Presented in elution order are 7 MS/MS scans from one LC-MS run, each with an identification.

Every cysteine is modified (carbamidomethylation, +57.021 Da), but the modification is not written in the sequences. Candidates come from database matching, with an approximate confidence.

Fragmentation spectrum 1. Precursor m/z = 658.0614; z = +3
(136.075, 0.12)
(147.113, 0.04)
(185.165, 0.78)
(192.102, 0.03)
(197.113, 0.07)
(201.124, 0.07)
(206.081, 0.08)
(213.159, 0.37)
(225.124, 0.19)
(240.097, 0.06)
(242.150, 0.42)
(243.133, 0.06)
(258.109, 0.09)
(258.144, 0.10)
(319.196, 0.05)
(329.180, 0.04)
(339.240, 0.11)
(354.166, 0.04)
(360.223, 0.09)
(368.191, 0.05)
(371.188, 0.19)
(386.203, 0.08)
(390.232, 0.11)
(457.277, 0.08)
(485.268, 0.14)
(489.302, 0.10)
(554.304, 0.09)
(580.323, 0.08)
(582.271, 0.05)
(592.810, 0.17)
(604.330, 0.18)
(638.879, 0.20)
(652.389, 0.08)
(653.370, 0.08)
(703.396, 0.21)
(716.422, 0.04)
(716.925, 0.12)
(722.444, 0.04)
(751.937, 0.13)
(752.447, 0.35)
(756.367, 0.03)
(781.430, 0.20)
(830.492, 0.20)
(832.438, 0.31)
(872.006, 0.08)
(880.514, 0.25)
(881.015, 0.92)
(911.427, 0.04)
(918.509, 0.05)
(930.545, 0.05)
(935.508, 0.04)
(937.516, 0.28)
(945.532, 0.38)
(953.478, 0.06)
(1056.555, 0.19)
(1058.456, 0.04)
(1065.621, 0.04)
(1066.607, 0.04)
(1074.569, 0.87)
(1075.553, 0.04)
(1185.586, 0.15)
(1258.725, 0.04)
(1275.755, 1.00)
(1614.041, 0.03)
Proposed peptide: IVTGVAGVPLKGVGAVGHGVGK (99%)
Assignments:
(136.075, 0.12) [?]
(147.113, 0.04) [y1+]
(185.165, 0.78) [a2+]
(192.102, 0.03) [?]
(197.113, 0.07) [?]
(201.124, 0.07) [?]
(206.081, 0.08) [?]
(213.159, 0.37) [b2+]
(225.124, 0.19) [?]
(240.097, 0.06) [?]
(242.150, 0.42) [?]
(243.133, 0.06) [?]
(258.109, 0.09) [?]
(258.144, 0.10) [internal VTG]
(319.196, 0.05) [?]
(329.180, 0.04) [internal TGVA]
(339.240, 0.11) [internal PLK]
(354.166, 0.04) [?]
(360.223, 0.09) [y4+]
(368.191, 0.05) [?]
(371.188, 0.19) [?]
(386.203, 0.08) [?]
(390.232, 0.11) [?]
(457.277, 0.08) [?]
(485.268, 0.14) [?]
(489.302, 0.10) [?]
(554.304, 0.09) [y6+]
(580.323, 0.08) [?]
(582.271, 0.05) [?]
(592.810, 0.17) [?]
(604.330, 0.18) [?]
(638.879, 0.20) [?]
(652.389, 0.08) [precursor-NH3+++]
(653.370, 0.08) [y7+]
(703.396, 0.21) [?]
(716.422, 0.04) [y16++]
(716.925, 0.12) [?]
(722.444, 0.04) [?]
(751.937, 0.13) [y17++]
(752.447, 0.35) [?]
(756.367, 0.03) [?]
(781.430, 0.20) [y9+]
(830.492, 0.20) [?]
(832.438, 0.31) [?]
(872.006, 0.08) [y20-NH3++]
(880.514, 0.25) [?]
(881.015, 0.92) [?]
(911.427, 0.04) [?]
(918.509, 0.05) [?]
(930.545, 0.05) [?]
(935.508, 0.04) [?]
(937.516, 0.28) [y11+]
(945.532, 0.38) [?]
(953.478, 0.06) [?]
(1056.555, 0.19) [?]
(1058.456, 0.04) [?]
(1065.621, 0.04) [y12+]
(1066.607, 0.04) [?]
(1074.569, 0.87) [?]
(1075.553, 0.04) [?]
(1185.586, 0.15) [?]
(1258.725, 0.04) [y14-NH3+]
(1275.755, 1.00) [y14+]
(1614.041, 0.03) [?]
Probable second peptide in the scan: IQELEVDVATAK (2+, m/z 658.36): b2+ (242.150), y3+ (319.196), y4+ (390.232), y5+ (489.302), y6+ (604.330), y7+ (703.396), y8+ (832.438), y10+ (1074.569)

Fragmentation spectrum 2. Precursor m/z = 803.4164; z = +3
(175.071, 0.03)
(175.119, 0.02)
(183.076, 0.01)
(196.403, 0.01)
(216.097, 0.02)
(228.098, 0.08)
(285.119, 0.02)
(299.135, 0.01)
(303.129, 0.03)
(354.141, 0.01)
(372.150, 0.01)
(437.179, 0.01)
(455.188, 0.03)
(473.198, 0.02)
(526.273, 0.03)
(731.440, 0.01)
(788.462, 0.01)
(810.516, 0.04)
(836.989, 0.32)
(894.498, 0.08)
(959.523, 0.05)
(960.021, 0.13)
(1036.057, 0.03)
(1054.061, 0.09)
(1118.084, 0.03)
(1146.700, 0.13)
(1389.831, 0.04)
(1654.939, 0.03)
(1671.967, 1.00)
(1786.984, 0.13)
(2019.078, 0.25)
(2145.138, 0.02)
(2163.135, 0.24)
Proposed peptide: SSAGSTMDPNASRPPAAPAIQILR (90%)
Assignments:
(175.071, 0.03) [b2+]
(175.119, 0.02) [y1+]
(183.076, 0.01) [?]
(196.403, 0.01) [?]
(216.097, 0.02) [internal SAG]
(228.098, 0.08) [b3-H2O+]
(285.119, 0.02) [b4-H2O+]
(299.135, 0.01) [?]
(303.129, 0.03) [b4+]
(354.141, 0.01) [?]
(372.150, 0.01) [b5-H2O+]
(437.179, 0.01) [?]
(455.188, 0.03) [?]
(473.198, 0.02) [b6-H2O+]
(526.273, 0.03) [internal PNASR]
(731.440, 0.01) [?]
(788.462, 0.01) [?]
(810.516, 0.04) [y7+]
(836.989, 0.32) [?]
(894.498, 0.08) [?]
(959.523, 0.05) [y18++]
(960.021, 0.13) [?]
(1036.057, 0.03) [?]
(1054.061, 0.09) [?]
(1118.084, 0.03) [?]
(1146.700, 0.13) [y11+]
(1389.831, 0.04) [y13+]
(1654.939, 0.03) [y16-NH3+]
(1671.967, 1.00) [y16+]
(1786.984, 0.13) [y17+]
(2019.078, 0.25) [y19+]
(2145.138, 0.02) [y21-H2O+]
(2163.135, 0.24) [y21+]

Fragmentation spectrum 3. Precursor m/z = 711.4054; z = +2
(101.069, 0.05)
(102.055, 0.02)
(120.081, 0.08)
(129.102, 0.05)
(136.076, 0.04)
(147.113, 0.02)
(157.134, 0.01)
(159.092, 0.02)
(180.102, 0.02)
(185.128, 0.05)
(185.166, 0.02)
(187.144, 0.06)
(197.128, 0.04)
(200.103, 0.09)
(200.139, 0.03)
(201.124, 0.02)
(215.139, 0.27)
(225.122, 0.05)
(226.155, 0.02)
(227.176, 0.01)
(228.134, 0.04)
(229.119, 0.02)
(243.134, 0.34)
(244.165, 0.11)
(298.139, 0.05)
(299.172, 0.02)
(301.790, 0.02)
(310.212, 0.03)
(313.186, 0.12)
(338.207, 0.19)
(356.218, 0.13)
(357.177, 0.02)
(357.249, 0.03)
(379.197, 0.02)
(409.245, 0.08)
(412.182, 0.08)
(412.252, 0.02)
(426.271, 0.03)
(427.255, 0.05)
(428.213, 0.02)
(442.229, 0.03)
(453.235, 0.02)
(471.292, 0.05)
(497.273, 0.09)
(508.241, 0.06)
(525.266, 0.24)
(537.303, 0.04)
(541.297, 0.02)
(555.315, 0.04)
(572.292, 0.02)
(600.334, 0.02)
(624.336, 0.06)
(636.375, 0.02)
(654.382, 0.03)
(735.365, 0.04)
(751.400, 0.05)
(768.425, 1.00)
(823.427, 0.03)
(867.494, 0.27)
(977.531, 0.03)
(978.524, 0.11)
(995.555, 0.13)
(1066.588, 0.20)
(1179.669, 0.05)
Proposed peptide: ELLAQVPAENLPK (99%)
Assignments:
(101.069, 0.05) [?]
(102.055, 0.02) [a1+]
(120.081, 0.08) [?]
(129.102, 0.05) [y1-H2O+]
(136.076, 0.04) [?]
(147.113, 0.02) [y1+]
(157.134, 0.01) [internal LA-CO]
(159.092, 0.02) [?]
(180.102, 0.02) [?]
(185.128, 0.05) [internal LA]
(185.166, 0.02) [?]
(187.144, 0.06) [?]
(197.128, 0.04) [internal VP]
(200.103, 0.09) [internal AQ]
(200.139, 0.03) [internal QV-CO]
(201.124, 0.02) [?]
(215.139, 0.27) [a2+]
(225.122, 0.05) [b2-H2O+]
(226.155, 0.02) [y2-H2O+]
(227.176, 0.01) [internal LL]
(228.134, 0.04) [internal QV]
(229.119, 0.02) [?]
(243.134, 0.34) [b2+]
(244.165, 0.11) [y2+]
(298.139, 0.05) [internal PAE]
(299.172, 0.02) [internal AQV]
(301.790, 0.02) [?]
(310.212, 0.03) [?]
(313.186, 0.12) [internal LAQ]
(338.207, 0.19) [b3-H2O+]
(356.218, 0.13) [b3+]
(357.177, 0.02) [internal ENL]
(357.249, 0.03) [y3+]
(379.197, 0.02) [?]
(409.245, 0.08) [b4-H2O+]
(412.182, 0.08) [internal PAEN]
(412.252, 0.02) [internal LAQV]
(426.271, 0.03) [internal LLAQ]
(427.255, 0.05) [b4+]
(428.213, 0.02) [internal AENL]
(442.229, 0.03) [?]
(453.235, 0.02) [?]
(471.292, 0.05) [y4+]
(497.273, 0.09) [?]
(508.241, 0.06) [?]
(525.266, 0.24) [internal PAENL]
(537.303, 0.04) [b5-H2O+]
(541.297, 0.02) [?]
(555.315, 0.04) [b5+]
(572.292, 0.02) [?]
(600.334, 0.02) [y5+]
(624.336, 0.06) [?]
(636.375, 0.02) [b6-H2O+]
(654.382, 0.03) [b6+]
(735.365, 0.04) [?]
(751.400, 0.05) [y7-NH3+]
(768.425, 1.00) [y7+]
(823.427, 0.03) [?]
(867.494, 0.27) [y8+]
(977.531, 0.03) [?]
(978.524, 0.11) [y9-NH3+]
(995.555, 0.13) [y9+]
(1066.588, 0.20) [y10+]
(1179.669, 0.05) [y11+]

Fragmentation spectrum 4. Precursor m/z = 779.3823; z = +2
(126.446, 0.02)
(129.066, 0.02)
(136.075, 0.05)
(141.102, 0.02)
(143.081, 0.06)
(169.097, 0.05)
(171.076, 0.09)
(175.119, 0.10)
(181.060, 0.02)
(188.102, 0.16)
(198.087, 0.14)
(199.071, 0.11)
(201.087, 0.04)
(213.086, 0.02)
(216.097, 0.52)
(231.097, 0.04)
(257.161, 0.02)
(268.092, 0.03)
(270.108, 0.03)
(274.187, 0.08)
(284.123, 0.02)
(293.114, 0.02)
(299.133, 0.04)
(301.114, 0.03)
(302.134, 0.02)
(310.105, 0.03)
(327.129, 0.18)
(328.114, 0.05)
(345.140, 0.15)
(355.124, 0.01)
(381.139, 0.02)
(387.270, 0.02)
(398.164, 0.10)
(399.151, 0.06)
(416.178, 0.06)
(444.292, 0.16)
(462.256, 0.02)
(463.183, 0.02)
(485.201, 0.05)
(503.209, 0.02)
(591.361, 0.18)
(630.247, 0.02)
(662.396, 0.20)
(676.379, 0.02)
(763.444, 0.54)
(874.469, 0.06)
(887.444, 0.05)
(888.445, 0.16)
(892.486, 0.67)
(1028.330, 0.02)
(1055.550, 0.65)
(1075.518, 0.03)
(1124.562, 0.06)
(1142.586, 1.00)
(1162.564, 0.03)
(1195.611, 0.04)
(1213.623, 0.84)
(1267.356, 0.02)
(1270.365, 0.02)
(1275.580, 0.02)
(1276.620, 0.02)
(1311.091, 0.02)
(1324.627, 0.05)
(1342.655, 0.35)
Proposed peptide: NTEASYETAFGIVR (99%)
Assignments:
(126.446, 0.02) [?]
(129.066, 0.02) [?]
(136.075, 0.05) [immonium Y]
(141.102, 0.02) [?]
(143.081, 0.06) [?]
(169.097, 0.05) [?]
(171.076, 0.09) [?]
(175.119, 0.10) [y1+]
(181.060, 0.02) [?]
(188.102, 0.16) [a2+]
(198.087, 0.14) [b2-H2O+]
(199.071, 0.11) [b2-NH3+]
(201.087, 0.04) [internal EA]
(213.086, 0.02) [internal TE-H2O]
(216.097, 0.52) [b2+]
(231.097, 0.04) [internal TE]
(257.161, 0.02) [y2-NH3+]
(268.092, 0.03) [?]
(270.108, 0.03) [?]
(274.187, 0.08) [y2+]
(284.123, 0.02) [internal TEA-H2O]
(293.114, 0.02) [internal YE]
(299.133, 0.04) [?]
(301.114, 0.03) [?]
(302.134, 0.02) [internal TEA]
(310.105, 0.03) [?]
(327.129, 0.18) [b3-H2O+]
(328.114, 0.05) [b3-NH3+]
(345.140, 0.15) [b3+]
(355.124, 0.01) [?]
(381.139, 0.02) [?]
(387.270, 0.02) [y3+]
(398.164, 0.10) [b4-H2O+]
(399.151, 0.06) [b4-NH3+]
(416.178, 0.06) [b4+]
(444.292, 0.16) [y4+]
(462.256, 0.02) [?]
(463.183, 0.02) [?]
(485.201, 0.05) [b5-H2O+]
(503.209, 0.02) [b5+]
(591.361, 0.18) [y5+]
(630.247, 0.02) [?]
(662.396, 0.20) [y6+]
(676.379, 0.02) [?]
(763.444, 0.54) [y7+]
(874.469, 0.06) [y8-H2O+]
(887.444, 0.05) [?]
(888.445, 0.16) [?]
(892.486, 0.67) [y8+]
(1028.330, 0.02) [?]
(1055.550, 0.65) [y9+]
(1075.518, 0.03) [?]
(1124.562, 0.06) [y10-H2O+]
(1142.586, 1.00) [y10+]
(1162.564, 0.03) [?]
(1195.611, 0.04) [y11-H2O+]
(1213.623, 0.84) [y11+]
(1267.356, 0.02) [?]
(1270.365, 0.02) [?]
(1275.580, 0.02) [?]
(1276.620, 0.02) [?]
(1311.091, 0.02) [?]
(1324.627, 0.05) [?]
(1342.655, 0.35) [y12+]

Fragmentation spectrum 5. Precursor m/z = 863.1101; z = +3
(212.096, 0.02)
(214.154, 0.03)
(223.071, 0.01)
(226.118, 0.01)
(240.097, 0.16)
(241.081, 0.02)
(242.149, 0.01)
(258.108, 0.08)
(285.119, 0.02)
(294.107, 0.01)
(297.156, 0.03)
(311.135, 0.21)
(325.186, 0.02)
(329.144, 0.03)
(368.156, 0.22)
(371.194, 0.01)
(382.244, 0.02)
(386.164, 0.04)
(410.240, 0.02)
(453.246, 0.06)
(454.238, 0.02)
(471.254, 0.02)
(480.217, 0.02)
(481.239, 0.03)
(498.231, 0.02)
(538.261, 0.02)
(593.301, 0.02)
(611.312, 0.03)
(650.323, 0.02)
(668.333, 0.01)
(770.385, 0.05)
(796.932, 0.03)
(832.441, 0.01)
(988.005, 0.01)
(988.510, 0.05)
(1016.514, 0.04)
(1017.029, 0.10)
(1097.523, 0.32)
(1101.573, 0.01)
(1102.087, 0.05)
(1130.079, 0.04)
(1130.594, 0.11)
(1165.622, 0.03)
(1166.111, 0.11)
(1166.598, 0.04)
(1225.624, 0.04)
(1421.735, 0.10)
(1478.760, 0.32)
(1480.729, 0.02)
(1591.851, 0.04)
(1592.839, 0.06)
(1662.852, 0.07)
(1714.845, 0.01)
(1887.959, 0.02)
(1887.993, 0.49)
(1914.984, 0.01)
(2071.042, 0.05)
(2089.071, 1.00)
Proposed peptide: EQAGIGGSPGAALGPVKPTEGLYFDR (99%)
Assignments:
(212.096, 0.02) [?]
(214.154, 0.03) [?]
(223.071, 0.01) [?]
(226.118, 0.01) [internal PGA]
(240.097, 0.16) [b2-H2O+]
(241.081, 0.02) [b2-NH3+]
(242.149, 0.01) [internal AGI]
(258.108, 0.08) [b2+]
(285.119, 0.02) [?]
(294.107, 0.01) [?]
(297.156, 0.03) [internal PGAA]
(311.135, 0.21) [b3-H2O+]
(325.186, 0.02) [?]
(329.144, 0.03) [b3+]
(368.156, 0.22) [b4-H2O+]
(371.194, 0.01) [?]
(382.244, 0.02) [internal GPVK]
(386.164, 0.04) [b4+]
(410.240, 0.02) [internal PGAAL]
(453.246, 0.06) [?]
(454.238, 0.02) [?]
(471.254, 0.02) [?]
(480.217, 0.02) [?]
(481.239, 0.03) [b5-H2O+]
(498.231, 0.02) [?]
(538.261, 0.02) [b6-H2O+]
(593.301, 0.02) [?]
(611.312, 0.03) [?]
(650.323, 0.02) [?]
(668.333, 0.01) [?]
(770.385, 0.05) [y6+]
(796.932, 0.03) [?]
(832.441, 0.01) [?]
(988.005, 0.01) [y19++]
(988.510, 0.05) [?]
(1016.514, 0.04) [y20++]
(1017.029, 0.10) [?]
(1097.523, 0.32) [y9+]
(1101.573, 0.01) [y22++]
(1102.087, 0.05) [?]
(1130.079, 0.04) [y23++]
(1130.594, 0.11) [?]
(1165.622, 0.03) [y24++]
(1166.111, 0.11) [?]
(1166.598, 0.04) [b14+]
(1225.624, 0.04) [y10+]
(1421.735, 0.10) [y12+]
(1478.760, 0.32) [y13+]
(1480.729, 0.02) [?]
(1591.851, 0.04) [y14+]
(1592.839, 0.06) [?]
(1662.852, 0.07) [y15+]
(1714.845, 0.01) [?]
(1887.959, 0.02) [?]
(1887.993, 0.49) [y18+]
(1914.984, 0.01) [?]
(2071.042, 0.05) [y21-H2O+]
(2089.071, 1.00) [y21+]

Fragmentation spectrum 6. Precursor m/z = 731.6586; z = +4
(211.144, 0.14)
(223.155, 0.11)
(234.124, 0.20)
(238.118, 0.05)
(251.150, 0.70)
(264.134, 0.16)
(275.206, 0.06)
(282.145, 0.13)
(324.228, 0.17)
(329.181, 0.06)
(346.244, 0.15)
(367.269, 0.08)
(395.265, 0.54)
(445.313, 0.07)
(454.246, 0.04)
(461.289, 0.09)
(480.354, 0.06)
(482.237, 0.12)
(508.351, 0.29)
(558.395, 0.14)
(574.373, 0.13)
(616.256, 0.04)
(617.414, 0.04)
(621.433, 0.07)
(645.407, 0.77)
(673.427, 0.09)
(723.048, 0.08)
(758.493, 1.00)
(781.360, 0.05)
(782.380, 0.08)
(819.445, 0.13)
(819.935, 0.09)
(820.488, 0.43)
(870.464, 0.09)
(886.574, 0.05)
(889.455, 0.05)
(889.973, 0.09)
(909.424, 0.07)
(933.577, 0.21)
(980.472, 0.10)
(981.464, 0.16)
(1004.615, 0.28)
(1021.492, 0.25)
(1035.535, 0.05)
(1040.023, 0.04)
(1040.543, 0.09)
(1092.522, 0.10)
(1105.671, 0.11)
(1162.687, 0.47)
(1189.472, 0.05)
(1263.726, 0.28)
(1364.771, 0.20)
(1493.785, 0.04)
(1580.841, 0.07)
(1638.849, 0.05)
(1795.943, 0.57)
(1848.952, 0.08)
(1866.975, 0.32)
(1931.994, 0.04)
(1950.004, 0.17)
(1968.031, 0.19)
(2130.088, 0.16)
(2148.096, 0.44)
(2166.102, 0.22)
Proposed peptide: LHPLIAIPTTAGTGSETTGTAIFDLVAKK (99%)
Assignments:
(211.144, 0.14) [internal PL]
(223.155, 0.11) [a2+]
(234.124, 0.20) [?]
(238.118, 0.05) [?]
(251.150, 0.70) [b2+]
(264.134, 0.16) [?]
(275.206, 0.06) [y2+]
(282.145, 0.13) [?]
(324.228, 0.17) [internal PLI]
(329.181, 0.06) [?]
(346.244, 0.15) [y3+]
(367.269, 0.08) [?]
(395.265, 0.54) [internal PLIA]
(445.313, 0.07) [y4+]
(454.246, 0.04) [?]
(461.289, 0.09) [b4+]
(480.354, 0.06) [?]
(482.237, 0.12) [?]
(508.351, 0.29) [internal PLIAI]
(558.395, 0.14) [y5+]
(574.373, 0.13) [b5+]
(616.256, 0.04) [?]
(617.414, 0.04) [a6+]
(621.433, 0.07) [?]
(645.407, 0.77) [b6+]
(673.427, 0.09) [y6+]
(723.048, 0.08) [?]
(758.493, 1.00) [b7+]
(781.360, 0.05) [?]
(782.380, 0.08) [?]
(819.445, 0.13) [y16++]
(819.935, 0.09) [?]
(820.488, 0.43) [y7+]
(870.464, 0.09) [?]
(886.574, 0.05) [?]
(889.455, 0.05) [y18-H2O++]
(889.973, 0.09) [y18-NH3++]
(909.424, 0.07) [?]
(933.577, 0.21) [y8+]
(980.472, 0.10) [?]
(981.464, 0.16) [?]
(1004.615, 0.28) [y9+]
(1021.492, 0.25) [?]
(1035.535, 0.05) [?]
(1040.023, 0.04) [?]
(1040.543, 0.09) [?]
(1092.522, 0.10) [?]
(1105.671, 0.11) [y10+]
(1162.687, 0.47) [y11+]
(1189.472, 0.05) [?]
(1263.726, 0.28) [y12+]
(1364.771, 0.20) [y13+]
(1493.785, 0.04) [?]
(1580.841, 0.07) [y15+]
(1638.849, 0.05) [?]
(1795.943, 0.57) [y18+]
(1848.952, 0.08) [y19-H2O+]
(1866.975, 0.32) [y19+]
(1931.994, 0.04) [?]
(1950.004, 0.17) [y20-H2O+]
(1968.031, 0.19) [y20+]
(2130.088, 0.16) [?]
(2148.096, 0.44) [y22-H2O+]
(2166.102, 0.22) [y22+]

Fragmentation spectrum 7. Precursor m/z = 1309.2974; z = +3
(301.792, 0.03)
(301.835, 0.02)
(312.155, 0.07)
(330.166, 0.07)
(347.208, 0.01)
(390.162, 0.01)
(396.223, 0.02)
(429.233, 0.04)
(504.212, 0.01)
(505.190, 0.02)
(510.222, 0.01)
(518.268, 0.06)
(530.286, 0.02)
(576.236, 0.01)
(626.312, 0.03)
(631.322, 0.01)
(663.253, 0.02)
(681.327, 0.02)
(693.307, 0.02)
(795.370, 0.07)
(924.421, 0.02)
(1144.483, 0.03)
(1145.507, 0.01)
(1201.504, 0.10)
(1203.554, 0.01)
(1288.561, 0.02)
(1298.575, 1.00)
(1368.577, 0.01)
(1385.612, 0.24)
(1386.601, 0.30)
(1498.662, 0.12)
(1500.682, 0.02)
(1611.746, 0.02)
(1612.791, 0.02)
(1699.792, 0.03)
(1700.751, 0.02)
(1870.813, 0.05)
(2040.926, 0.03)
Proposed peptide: DTLVTNPYEDASPIANLAGLGDSLLSPGGYENYGNATR (90%)
Assignments:
(301.792, 0.03) [?]
(301.835, 0.02) [?]
(312.155, 0.07) [b3-H2O+]
(330.166, 0.07) [b3+]
(347.208, 0.01) [y3+]
(390.162, 0.01) [internal PYE]
(396.223, 0.02) [internal PIAN]
(429.233, 0.04) [b4+]
(504.212, 0.01) [internal NPYE]
(505.190, 0.02) [internal PYED]
(510.222, 0.01) [?]
(518.268, 0.06) [y5+]
(530.286, 0.02) [b5+]
(576.236, 0.01) [?]
(626.312, 0.03) [b6-H2O+]
(631.322, 0.01) [?]
(663.253, 0.02) [?]
(681.327, 0.02) [y6+]
(693.307, 0.02) [y13++]
(795.370, 0.07) [y7+]
(924.421, 0.02) [y8+]
(1144.483, 0.03) [y10+]
(1145.507, 0.01) [?]
(1201.504, 0.10) [y11+]
(1203.554, 0.01) [?]
(1288.561, 0.02) [b12-H2O+]
(1298.575, 1.00) [y12+]
(1368.577, 0.01) [y13-NH3+]
(1385.612, 0.24) [y13+]
(1386.601, 0.30) [b13-NH3+]
(1498.662, 0.12) [y14+]
(1500.682, 0.02) [?]
(1611.746, 0.02) [y15+]
(1612.791, 0.02) [?]
(1699.792, 0.03) [?]
(1700.751, 0.02) [?]
(1870.813, 0.05) [?]
(2040.926, 0.03) [y20+]

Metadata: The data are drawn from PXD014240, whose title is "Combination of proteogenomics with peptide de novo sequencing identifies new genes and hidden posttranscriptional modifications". The origin of the sample is Sordaria macrospora. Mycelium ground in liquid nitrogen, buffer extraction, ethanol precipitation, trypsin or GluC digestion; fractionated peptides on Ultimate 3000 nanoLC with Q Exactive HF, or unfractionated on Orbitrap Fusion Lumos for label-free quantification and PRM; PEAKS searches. The protease used was trypsin.